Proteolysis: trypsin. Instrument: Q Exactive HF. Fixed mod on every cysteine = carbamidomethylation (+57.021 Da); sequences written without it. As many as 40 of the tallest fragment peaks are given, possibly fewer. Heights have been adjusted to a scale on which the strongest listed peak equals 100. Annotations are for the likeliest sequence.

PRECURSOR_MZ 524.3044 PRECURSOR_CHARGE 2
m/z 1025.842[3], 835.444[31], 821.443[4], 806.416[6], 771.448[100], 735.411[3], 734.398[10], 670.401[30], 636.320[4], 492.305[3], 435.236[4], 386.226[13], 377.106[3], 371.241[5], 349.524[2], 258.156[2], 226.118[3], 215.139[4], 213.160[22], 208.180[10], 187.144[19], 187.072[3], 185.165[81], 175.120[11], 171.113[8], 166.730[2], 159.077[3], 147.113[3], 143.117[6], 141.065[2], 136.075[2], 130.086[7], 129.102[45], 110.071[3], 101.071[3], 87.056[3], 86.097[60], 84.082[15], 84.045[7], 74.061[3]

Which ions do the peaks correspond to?
imm(T) = 74.061; imm(K-NH3) = 84.082; imm(L/I) = 86.097; imm(N) = 87.056; y1 = 175.120; a2 = 185.165; b2 = 213.160; y2-CH4SO = 258.156; y3-CH4SO = 371.241; y3 = 435.236; prec-CH4SO^2+ = 492.305; y6-CH4SO = 670.401; y6 = 734.398; y7-CH4SO = 771.448; y7 = 835.444

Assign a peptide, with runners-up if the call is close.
{"VITGNKIM(+15.99)R": "strong, 95%"}